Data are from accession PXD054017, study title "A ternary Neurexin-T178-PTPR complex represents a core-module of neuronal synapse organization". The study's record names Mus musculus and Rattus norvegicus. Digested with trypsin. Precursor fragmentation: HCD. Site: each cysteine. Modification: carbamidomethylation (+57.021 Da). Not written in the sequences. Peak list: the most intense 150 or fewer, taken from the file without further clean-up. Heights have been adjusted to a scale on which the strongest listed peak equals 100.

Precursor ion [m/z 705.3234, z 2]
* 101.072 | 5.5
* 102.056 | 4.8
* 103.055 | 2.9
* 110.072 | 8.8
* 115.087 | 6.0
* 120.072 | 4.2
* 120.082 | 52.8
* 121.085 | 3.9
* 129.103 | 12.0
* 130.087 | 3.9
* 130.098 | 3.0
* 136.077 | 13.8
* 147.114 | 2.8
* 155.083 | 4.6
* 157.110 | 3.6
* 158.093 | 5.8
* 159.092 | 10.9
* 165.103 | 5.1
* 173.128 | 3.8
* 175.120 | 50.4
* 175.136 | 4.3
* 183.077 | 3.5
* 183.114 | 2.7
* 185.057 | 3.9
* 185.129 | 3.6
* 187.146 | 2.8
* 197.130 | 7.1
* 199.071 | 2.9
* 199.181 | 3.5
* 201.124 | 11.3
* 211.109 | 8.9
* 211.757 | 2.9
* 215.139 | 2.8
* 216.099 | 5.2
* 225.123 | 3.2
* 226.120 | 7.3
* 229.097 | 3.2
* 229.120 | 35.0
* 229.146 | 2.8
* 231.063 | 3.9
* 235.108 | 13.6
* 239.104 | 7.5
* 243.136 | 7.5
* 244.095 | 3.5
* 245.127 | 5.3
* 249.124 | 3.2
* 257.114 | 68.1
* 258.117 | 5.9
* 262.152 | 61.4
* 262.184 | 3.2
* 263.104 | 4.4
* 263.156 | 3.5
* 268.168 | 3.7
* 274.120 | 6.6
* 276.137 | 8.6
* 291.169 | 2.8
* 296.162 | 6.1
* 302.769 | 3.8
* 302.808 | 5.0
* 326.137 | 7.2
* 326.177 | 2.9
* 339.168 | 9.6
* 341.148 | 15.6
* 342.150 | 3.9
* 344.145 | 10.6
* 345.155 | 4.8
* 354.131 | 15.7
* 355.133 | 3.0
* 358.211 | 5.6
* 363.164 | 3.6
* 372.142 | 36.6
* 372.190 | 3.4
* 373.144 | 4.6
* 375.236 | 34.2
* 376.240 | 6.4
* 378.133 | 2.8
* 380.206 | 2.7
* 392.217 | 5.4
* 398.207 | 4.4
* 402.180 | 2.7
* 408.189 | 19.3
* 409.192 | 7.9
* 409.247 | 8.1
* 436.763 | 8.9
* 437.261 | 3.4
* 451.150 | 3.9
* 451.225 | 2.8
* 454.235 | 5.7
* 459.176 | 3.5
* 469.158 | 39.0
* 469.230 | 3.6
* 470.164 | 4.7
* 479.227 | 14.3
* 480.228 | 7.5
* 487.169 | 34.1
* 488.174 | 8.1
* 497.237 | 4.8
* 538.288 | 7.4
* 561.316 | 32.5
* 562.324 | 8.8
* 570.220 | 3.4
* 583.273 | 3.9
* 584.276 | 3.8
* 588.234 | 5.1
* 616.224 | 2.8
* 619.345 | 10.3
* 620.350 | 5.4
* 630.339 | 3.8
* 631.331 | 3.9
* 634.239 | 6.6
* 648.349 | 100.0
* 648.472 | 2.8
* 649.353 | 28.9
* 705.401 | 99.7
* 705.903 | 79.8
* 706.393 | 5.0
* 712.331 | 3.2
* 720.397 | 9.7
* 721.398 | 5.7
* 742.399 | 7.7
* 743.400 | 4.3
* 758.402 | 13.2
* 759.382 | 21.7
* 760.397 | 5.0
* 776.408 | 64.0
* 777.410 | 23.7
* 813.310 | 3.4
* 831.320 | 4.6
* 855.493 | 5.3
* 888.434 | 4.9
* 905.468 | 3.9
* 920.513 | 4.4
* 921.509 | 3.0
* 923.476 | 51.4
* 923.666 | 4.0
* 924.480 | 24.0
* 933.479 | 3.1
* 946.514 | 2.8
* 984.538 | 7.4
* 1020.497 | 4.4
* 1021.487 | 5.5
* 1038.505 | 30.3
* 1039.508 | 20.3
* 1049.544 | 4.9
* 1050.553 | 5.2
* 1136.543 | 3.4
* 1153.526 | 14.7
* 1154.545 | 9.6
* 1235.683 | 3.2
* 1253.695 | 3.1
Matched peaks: imm Q (101.072), imm F (120.082), imm F M+1 (121.085), y1-H2O+ (157.110), y1-NH3+ (158.093), imm W (159.092), internal-LS-CO (173.128), y1+ (175.120), internal-LS-H2O (183.114), internal-LS (201.124), internal-QS (216.099), a2+ (229.120), internal-DD (231.063), internal-DF-CO (235.108), b2-H2O+ (239.104), y2-NH3+ (245.127), b2+ (257.114), b2+ M+1 (258.117), y2+ (262.152), internal-DF (263.104), y2+ M+1 (263.156), internal-SW (274.120), internal-FQ (276.137), a3+ (344.145), b3-H2O+ (354.131), b3-H2O+ M+1 (355.133), y3-NH3+ (358.211), b3+ (372.142), b3+ M+1 (373.144), y3+ (375.236), y3+ M+1 (376.240), internal-DDF (378.133), internal-QSW (402.180), a4+ (459.176), b4-H2O+ (469.158), b4-H2O+ M+1 (470.164), b4+ (487.169), b4+ M+1 (488.174), y4+ (561.316), y4+ M+1 (562.324), b5-H2O+ (616.224), y5-H2O+ (630.339), b5+ (634.239), y5+ (648.349), y5+ M+1 (649.353), y6-H2O+ (758.402), y6-NH3+ (759.382), y6+ (776.408), y6+ M+1 (777.410), b7-H2O+ (831.320), y7-H2O+ (905.468), y7+ (923.476), y7+ M+1 (924.480), y8-H2O+ (1020.497), y8-NH3+ (1021.487), y8+ (1038.505), y8+ M+1 (1039.508), y9+ (1153.526)
Best match: [+27.9949]-DLDDFQSWLSR
Estimated probability: 85%
Precursor mass error: +4.5 ppm
Bond coverage: 9 of 10